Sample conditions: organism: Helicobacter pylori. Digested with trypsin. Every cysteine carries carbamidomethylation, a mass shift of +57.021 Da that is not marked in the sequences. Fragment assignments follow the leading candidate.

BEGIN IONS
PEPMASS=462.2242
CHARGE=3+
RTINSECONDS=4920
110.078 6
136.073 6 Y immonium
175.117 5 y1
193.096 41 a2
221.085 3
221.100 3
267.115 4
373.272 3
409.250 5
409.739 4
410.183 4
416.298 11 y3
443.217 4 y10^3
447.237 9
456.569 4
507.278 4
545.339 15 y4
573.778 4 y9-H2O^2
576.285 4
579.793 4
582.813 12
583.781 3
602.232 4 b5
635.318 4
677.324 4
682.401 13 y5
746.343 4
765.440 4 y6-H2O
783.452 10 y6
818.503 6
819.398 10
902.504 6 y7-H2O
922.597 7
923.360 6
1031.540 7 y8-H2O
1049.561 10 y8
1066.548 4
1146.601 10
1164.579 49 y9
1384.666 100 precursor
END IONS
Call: GYDEHTHELKR, 0.99
Theoretical neutral mass: 1383.6531 Da
Mass error: -1.7 ppm
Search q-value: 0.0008
Observed mass: 1383.651 Da
Residues the ladder does not order: E4-H5, L9-K10